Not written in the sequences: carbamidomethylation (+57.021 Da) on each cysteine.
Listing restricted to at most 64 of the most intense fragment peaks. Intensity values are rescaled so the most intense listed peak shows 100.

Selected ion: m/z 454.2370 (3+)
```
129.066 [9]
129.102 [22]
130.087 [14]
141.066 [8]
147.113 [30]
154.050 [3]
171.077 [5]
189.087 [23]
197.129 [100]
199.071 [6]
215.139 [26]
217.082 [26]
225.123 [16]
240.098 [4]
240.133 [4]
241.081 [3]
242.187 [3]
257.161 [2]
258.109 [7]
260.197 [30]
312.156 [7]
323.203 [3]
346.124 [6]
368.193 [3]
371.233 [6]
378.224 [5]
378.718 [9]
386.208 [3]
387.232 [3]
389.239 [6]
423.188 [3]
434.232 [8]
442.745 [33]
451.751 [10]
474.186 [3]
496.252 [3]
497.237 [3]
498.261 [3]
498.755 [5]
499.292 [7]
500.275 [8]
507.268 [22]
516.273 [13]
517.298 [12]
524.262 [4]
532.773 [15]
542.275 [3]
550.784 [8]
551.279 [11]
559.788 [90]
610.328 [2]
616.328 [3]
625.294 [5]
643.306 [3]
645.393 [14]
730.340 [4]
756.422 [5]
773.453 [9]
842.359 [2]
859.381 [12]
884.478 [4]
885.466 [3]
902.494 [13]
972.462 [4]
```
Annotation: [(147.113, "y1 +K"), (260.197, "y2 +I"), (389.239, "y3 +E"), (517.298, "y4 +Q"), (645.393, "y5 +K"), (323.203, "y5++"), (773.453, "y6 +Q"), (387.232, "y6++"), (902.494, "y7 +E"), (451.751, "y7++"), (516.273, "y8++ +E"), (559.788, "y9++ +S"), (616.328, "y10++ +L"), (972.462, "b8"), (129.102, "y1-H2O"), (130.087, "y1-NH3"), (242.187, "y2-H2O"), (371.233, "y3-H2O"), (499.292, "y4-H2O"), (500.275, "y4-NH3"), (756.422, "y6-NH3"), (378.224, "y6-H2O++"), (378.718, "y6-NH3++"), (884.478, "y7-H2O"), (885.466, "y7-NH3"), (442.745, "y7-H2O++"), (507.268, "y8-H2O++"), (550.784, "y9-H2O++"), (551.279, "y9-NH3++"), (225.123, "b2-H2O"), (312.156, "b3-H2O"), (215.139, "a2"), (189.087, "internal SE-CO"), (199.071, "internal SE-H2O"), (217.082, "internal SE"), (240.098, "internal EQ-H2O"), (257.161, "internal QK"), (258.109, "internal EQ"), (346.124, "internal SEE"), (474.186, "internal SEEQ")]
Suggested sequence: ELSEEQKQEIK
Confidence: firm, 99%
Mass error: +0.7 ppm | Matched intensity: 71% | Precursor neutral mass: 1359.689 Da | Residues the ladder does not order: none

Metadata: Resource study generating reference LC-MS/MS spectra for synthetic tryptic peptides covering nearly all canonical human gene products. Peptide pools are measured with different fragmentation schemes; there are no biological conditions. Experimental condition: run type: standard. How were the ions fragmented? By HCD. The sample consists of synthetic peptides.